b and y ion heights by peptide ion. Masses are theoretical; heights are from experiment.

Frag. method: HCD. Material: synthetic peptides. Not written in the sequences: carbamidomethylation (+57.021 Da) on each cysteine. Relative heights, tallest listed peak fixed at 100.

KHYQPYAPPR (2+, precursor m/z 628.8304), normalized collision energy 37
- 175.119	10 <y1>
- 266.161	17 <b2>
- 272.172	2 <y2>
- 350.692	2 <y6²⁺>
- 369.224	20 <y3>
- 429.224	5 <b3>
- 440.262	8 <y4>
- 557.283	3 <b4>
- 564.783	16 <y9²⁺>
- 603.325	6 <y5>
- 700.378	100 <y6>
- 828.436	40 <y7>
- 888.436	3 <b7>
- 991.500	86 <y8>
- 1128.558	9 <y9>

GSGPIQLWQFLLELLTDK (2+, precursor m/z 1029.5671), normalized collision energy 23
- 147.113	20 <y1>
- 363.187	24 <y3>
- 412.219	22 <b5>
- 476.271	21 <y4>
- 540.278	56 <b6>
- 589.356	18 <y5>
- 653.362	57 <b7>
- 718.398	46 <y6>
- 831.482	46 <y7>
- 839.441	23 <b8>
- 929.030	46 <y15²⁺>
- 944.566	19 <y8>
- 957.540	65 <y16²⁺>
- 1091.635	73 <y9>
- 1219.693	53 <y10>
- 1340.736	18 <b12>
- 1405.773	100 <y11>
- 1518.857	43 <y12>
- 1646.915	25 <y13>

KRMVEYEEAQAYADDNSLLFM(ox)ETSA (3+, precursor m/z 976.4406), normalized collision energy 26
- 177.087	57 <y2>
- 278.135	31 <y3>
- 533.255	28 <b8²⁺>
- 568.774	19 <b9²⁺>
- 632.803	66 <b10²⁺>
- 668.322	100 <b11²⁺>
- 701.281	28 <y6>
- 749.853	77 <b12²⁺>
- 785.372	24 <b13²⁺>
- 900.399	23 <b15²⁺>
- 957.420	27 <b16²⁺>
- 1000.936	46 <b17²⁺>
- 1057.478	74 <b18²⁺>
- 1065.503	19 <b8>
- 1114.020	88 <b19²⁺>
- 1136.541	19 <b9>
- 1187.555	53 <b20²⁺>
- 1325.594	20 <b22²⁺>

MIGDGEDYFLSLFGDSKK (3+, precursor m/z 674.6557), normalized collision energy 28
- 147.113	2 <y1>
- 245.132	16 <b2>
- 275.208	1 <y2>
- 302.153	1 <b3>
- 341.182	1 <y6²⁺>
- 362.240	4 <y3>
- 397.724	1 <y7²⁺>
- 417.180	1 <b4>
- 441.240	1 <y8²⁺>
- 477.267	1 <y4>
- 497.782	1 <y9²⁺>
- 534.288	8 <y5>
- 571.316	1 <y10²⁺>
- 652.848	2 <y11²⁺>
- 681.357	12 <y6>
- 710.361	3 <y12²⁺>
- 718.271	1 <b7>
- 774.883	1 <y13²⁺>
- 794.441	5 <y7>
- 803.393	11 <y14²⁺>
- 860.907	5 <y15²⁺>
- 881.473	19 <y8>
- 889.418	100 <y16²⁺>
- 945.960	16 <y17²⁺>
- 994.557	10 <y9>
- 1028.403	3 <b9>
- 1141.625	8 <y10>
- 1228.519	1 <b11>
- 1304.688	4 <y11>
- 1419.715	2 <y12>

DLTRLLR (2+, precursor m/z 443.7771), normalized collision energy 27
- 175.119	41 <y1>
- 229.118	16 <b2>
- 288.203	8 <y2>
- 386.264	100 <y6²⁺>
- 401.287	9 <y3>
- 599.351	9 <b5>
- 712.435	15 <b6>

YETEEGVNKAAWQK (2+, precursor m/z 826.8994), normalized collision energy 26
- 147.113	16 <y1>
- 275.171	23 <y2>
- 293.113	35 <b2>
- 394.161	14 <b3>
- 461.251	25 <y3>
- 501.280	2 <y9²⁺>
- 523.203	10 <b4>
- 532.288	17 <y4>
- 565.801	7 <y10²⁺>
- 603.325	17 <y5>
- 630.323	11 <y11²⁺>
- 652.246	10 <b5>
- 680.846	100 <y12²⁺>
- 689.817	4 <b12²⁺>
- 709.268	4 <b6>
- 731.420	10 <y6>
- 745.368	19 <y13²⁺>
- 753.847	9 <b13²⁺>
- 808.336	11 <b7>
- 845.463	31 <y7>
- 922.379	3 <b8>
- 944.531	8 <y8>
- 1001.553	46 <y9>
- 1050.474	4 <b9>
- 1121.511	10 <b10>
- 1130.595	22 <y10>
- 1192.548	20 <b11>
- 1259.638	11 <y11>
- 1360.686	17 <y12>
- 1378.627	15 <b12>
- 1489.728	1 <y13>
- 1506.686	5 <b13>

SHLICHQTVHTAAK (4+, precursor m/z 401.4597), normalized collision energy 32
- 145.097	7 <y3²⁺>
- 147.113	29 <y1>
- 218.150	31 <y2>
- 225.098	100 <b2>
- 264.150	10 <y5²⁺>
- 289.187	18 <y3>
- 313.685	1 <y6²⁺>
- 331.514	2 <y9³⁺>
- 338.182	52 <b3>
- 374.682	4 <b6²⁺>
- 384.857	2 <y10³⁺>
- 390.235	27 <y4>
- 405.201	8 <b10³⁺>
- 422.552	2 <y11³⁺>
- 438.711	15 <b7²⁺>
- 438.884	3 <b11³⁺>
- 451.266	11 <b4>
- 460.247	1 <y12³⁺>
- 486.242	2 <b13³⁺>
- 489.235	14 <b8²⁺>
- 496.767	8 <y9²⁺>
- 527.294	14 <y5>
- 538.769	4 <b9²⁺>
- 576.783	9 <y10²⁺>
- 607.298	2 <b10²⁺>
- 611.297	7 <b5>
- 626.362	4 <y6>
- 633.325	3 <y11²⁺>
- 693.341	2 <b12²⁺>
- 727.410	6 <y7>
- 748.356	5 <b6>
- 855.468	5 <y8>
- 876.414	2 <b7>
- 1076.531	2 <b9>

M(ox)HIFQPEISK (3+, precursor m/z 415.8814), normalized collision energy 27
- 147.113	16 <y1>
- 234.145	24 <y2>
- 273.131	5 <b4²⁺>
- 285.102	29 <b2>
- 287.166	44 <y5²⁺>
- 337.160	4 <b5²⁺>
- 347.229	31 <y3>
- 398.186	55 <b3>
- 476.271	16 <y4>
- 545.254	48 <b4>
- 573.324	100 <y5>
- 673.313	13 <b5>

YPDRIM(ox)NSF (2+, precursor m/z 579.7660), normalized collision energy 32
- 166.086	71 <y1>
- 253.118	58 <y2>
- 261.123	21 <b2>
- 367.161	7 <y3>
- 376.150	7 <b3>
- 396.689	22 <b6²⁺>
- 453.711	27 <b7²⁺>
- 497.227	19 <b8²⁺>
- 498.234	79 <y8²⁺>
- 514.197	4 <y4>
- 532.251	35 <b4>
- 645.336	19 <b5>
- 783.382	14 <y6>
- 792.371	48 <b6>
- 898.409	60 <y7>
- 906.414	42 <b7>
- 993.446	17 <b8>
- 995.461	100 <y8>

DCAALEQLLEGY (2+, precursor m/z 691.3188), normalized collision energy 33
- 182.081	100 <y1>
- 239.103	81 <y2>
- 276.065	15 <b2>
- 347.102	37 <b3>
- 368.145	12 <y3>
- 418.139	39 <b4>
- 481.229	7 <y4>
- 531.223	23 <b5>
- 594.313	3 <y5>
- 660.266	19 <b6>
- 722.372	4 <y6>
- 788.324	22 <b7>
- 901.408	29 <b8>
- 1014.492	4 <b9>

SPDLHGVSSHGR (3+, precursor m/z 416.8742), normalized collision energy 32
- 175.119	30 <y1>
- 185.092	19 <b2>
- 228.619	8 <y4²⁺>
- 232.140	22 <y2>
- 272.135	15 <y5²⁺>
- 275.635	7 <b5²⁺>
- 300.119	21 <b3>
- 304.145	7 <b6²⁺>
- 350.180	22 <y7²⁺>
- 353.680	10 <b7²⁺>
- 369.199	22 <y3>
- 418.710	100 <y8²⁺>
- 456.231	30 <y4>
- 475.252	29 <y9²⁺>
- 532.765	74 <y10²⁺>
- 537.752	7 <b11²⁺>
- 543.263	73 <y5>
- 581.292	42 <y11²⁺>
- 642.332	12 <y6>
- 699.353	80 <y7>
- 836.412	9 <y8>

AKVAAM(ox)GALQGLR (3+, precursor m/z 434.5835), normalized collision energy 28
- 175.119	14 <y1>
- 200.139	8 <b2>
- 237.145	4 <y4²⁺>
- 288.203	4 <y2>
- 293.687	10 <y5²⁺>
- 294.662	12 <b6²⁺>
- 299.208	4 <b3>
- 323.173	16 <b7²⁺>
- 329.206	1 <y6²⁺>
- 345.224	62 <y3>
- 357.716	1 <y7²⁺>
- 358.692	8 <b8²⁺>
- 370.245	5 <b4>
- 431.234	7 <y8²⁺>
- 441.282	18 <b5>
- 466.753	3 <y9²⁺>
- 473.283	100 <y4>
- 502.271	1 <y10²⁺>
- 551.805	1 <y11²⁺>
- 586.367	98 <y5>
- 615.853	2 <y12²⁺>
- 645.339	40 <b7>
- 657.404	7 <y6>
- 714.426	41 <y7>
- 716.376	37 <b8>
- 829.460	8 <b9>
- 861.461	1 <y8>

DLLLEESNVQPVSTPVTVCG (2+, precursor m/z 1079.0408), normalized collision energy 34
- 229.118	31 <b2>
- 236.070	100 <y2>
- 335.138	11 <y3>
- 342.202	52 <b3>
- 436.186	7 <y4>
- 455.286	17 <b4>
- 584.329	15 <b5>
- 632.307	43 <y6>
- 713.372	15 <b6>
- 733.355	7 <y7>
- 800.404	13 <b7>
- 914.447	7 <b8>
- 1013.515	31 <b9>
- 1016.508	9 <y10>
- 1141.573	4 <b10>

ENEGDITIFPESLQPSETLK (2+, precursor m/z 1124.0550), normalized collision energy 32
- 147.113	2 <y1>
- 244.093	12 <b2>
- 260.197	2 <y2>
- 361.245	5 <y3>
- 373.135	5 <b3>
- 430.157	2 <b4>
- 490.287	3 <y4>
- 545.184	16 <b5>
- 577.319	2 <y5>
- 614.825	2 <y11²⁺>
- 658.268	7 <b6>
- 674.372	100 <y6>
- 688.359	1 <y12²⁺>
- 759.316	8 <b7>
- 802.430	8 <y7>
- 872.400	4 <b8>
- 915.515	4 <y8>
- 1002.547	12 <y9>
- 1019.468	2 <b9>
- 1116.521	1 <b10>
- 1131.589	4 <y10>
- 1228.642	83 <y11>
- 1375.710	62 <y12>
- 1488.794	12 <y13>
- 1589.842	18 <y14>
- 1702.926	3 <y15>
- 1874.975	1 <y17>